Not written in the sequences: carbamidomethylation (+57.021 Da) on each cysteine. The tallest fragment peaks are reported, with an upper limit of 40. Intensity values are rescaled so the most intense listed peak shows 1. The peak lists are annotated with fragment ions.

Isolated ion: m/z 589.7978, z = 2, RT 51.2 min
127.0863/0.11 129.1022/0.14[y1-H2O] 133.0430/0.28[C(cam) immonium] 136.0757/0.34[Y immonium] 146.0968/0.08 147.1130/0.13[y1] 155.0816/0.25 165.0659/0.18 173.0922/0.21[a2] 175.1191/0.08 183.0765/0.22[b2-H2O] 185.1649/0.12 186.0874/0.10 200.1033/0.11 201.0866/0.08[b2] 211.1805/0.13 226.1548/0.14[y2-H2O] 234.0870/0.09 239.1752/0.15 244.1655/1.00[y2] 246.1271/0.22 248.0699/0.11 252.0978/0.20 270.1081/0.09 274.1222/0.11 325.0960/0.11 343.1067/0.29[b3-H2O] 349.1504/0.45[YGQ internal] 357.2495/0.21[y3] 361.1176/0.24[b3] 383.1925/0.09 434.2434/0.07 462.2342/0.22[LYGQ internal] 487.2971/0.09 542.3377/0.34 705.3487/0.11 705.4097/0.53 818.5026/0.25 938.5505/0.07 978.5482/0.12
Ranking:
1. [+42.0106]-ASCLYGQLPK (confidence 99%)
Modified residues: acetylation on the N-terminus
Mass error: +0.8 ppm
From protein: Glutathione S-transferase P (GSTP1, P09211)
Position in protein: 46-55
Residues the ladder does not order: A1-S2, L4-Q7

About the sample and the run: The sample is from Homo sapiens. Conditions of this sample: clinical group: histologically normal; time: adult; material: adrenal gland; extract: SDS-PAGE gel protein fractionation; method: gel fractionation, LTQ Orbitrap Elite; fraction: 20. Proteins were cut into peptides with trypsin. Frag. method: HCD.